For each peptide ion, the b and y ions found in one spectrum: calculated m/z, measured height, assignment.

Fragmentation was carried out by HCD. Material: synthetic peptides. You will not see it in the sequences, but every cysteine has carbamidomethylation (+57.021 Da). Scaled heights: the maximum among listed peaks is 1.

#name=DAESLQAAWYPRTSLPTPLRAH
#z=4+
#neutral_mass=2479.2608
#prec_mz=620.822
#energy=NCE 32
156.077 = 0.440 y1
187.071 = 0.640 b2
297.180 = 0.400 y5^2+
316.114 = 0.300 b3
347.703 = 0.020 y6^2+
383.215 = 0.030 y3
396.230 = 0.240 y7^2+
403.146 = 0.190 b4
496.299 = 0.060 y4
503.616 = 0.020 y13^3+
516.230 = 0.050 b5
565.642 = 0.040 y14^3+
589.321 = 0.030 y15^3+
593.352 = 1.000 y5
624.862 = 0.020 y11^2+
673.389 = 0.700 y12^2+
694.399 = 0.150 y6
715.326 = 0.050 b7
754.920 = 0.620 y13^2+
775.738 = 0.040 b21^3+
786.363 = 0.030 b8
791.452 = 0.460 y7
847.960 = 0.720 y14^2+
883.478 = 0.580 y15^2+
918.997 = 0.690 y16^2+
983.026 = 0.180 y17^2+

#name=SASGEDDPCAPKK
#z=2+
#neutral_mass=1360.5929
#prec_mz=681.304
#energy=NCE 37
147.113 = 0.100 y1
159.076 = 0.410 b2
246.108 = 0.080 b3
275.208 = 0.090 y2
350.694 = 0.090 y6^2+
372.261 = 0.480 y3
443.298 = 0.180 y4
558.753 = 0.060 y10^2+
602.269 = 0.090 y11^2+
603.328 = 0.080 y5
700.381 = 1.000 y6
815.408 = 0.110 y7
930.435 = 0.180 y8
1116.499 = 0.140 y10
1203.531 = 0.130 y11

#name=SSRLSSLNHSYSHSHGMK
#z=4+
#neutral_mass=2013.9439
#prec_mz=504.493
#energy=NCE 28
147.113 = 0.455 y1
236.620 = 0.091 y4^2+
280.136 = 0.364 y5^2+
335.175 = 0.182 y3
390.842 = 0.455 y10^3+
392.182 = 0.182 y7^2+
428.856 = 0.273 y11^3+
472.234 = 0.273 y4
473.714 = 0.182 y8^2+
486.236 = 0.273 b13^3+
491.757 = 0.273 b9^2+
517.230 = 0.727 y9^2+
535.273 = 0.273 b10^2+
559.266 = 0.545 y5
560.933 = 0.182 b15^3+
579.940 = 1.000 b16^3+
585.759 = 0.636 y10^2+
614.301 = 0.364 y16^3+
618.321 = 0.545 b6
623.620 = 0.455 b17^3+
642.781 = 0.455 y11^2+
660.321 = 0.273 b12^2+
699.323 = 0.091 y12^2+
731.405 = 0.364 b7
845.448 = 0.727 b8

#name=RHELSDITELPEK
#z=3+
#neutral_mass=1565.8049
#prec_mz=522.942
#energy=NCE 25
147.113 = 0.070 y1
187.108 = 0.040 y3^2+
212.109 = 0.050 b3^2+
268.651 = 0.160 b4^2+
276.155 = 0.020 y2
294.167 = 0.040 b2
312.167 = 0.160 b5^2+
358.695 = 0.150 y6^2+
369.680 = 1.000 b6^2+
373.208 = 0.420 y3
415.237 = 0.070 y7^2+
423.210 = 0.150 b3
426.222 = 0.220 b7^2+
476.746 = 0.190 b8^2+
486.292 = 0.250 y4
536.294 = 0.120 b4
541.267 = 0.100 b9^2+
597.809 = 0.040 b10^2+
615.335 = 0.310 y5
623.326 = 0.090 b5
716.383 = 1.000 y6
738.353 = 0.760 b6
829.467 = 0.120 y7
851.437 = 0.200 b7
944.494 = 0.130 y8
952.485 = 0.010 b8
1031.526 = 0.130 y9
1081.527 = 0.030 b9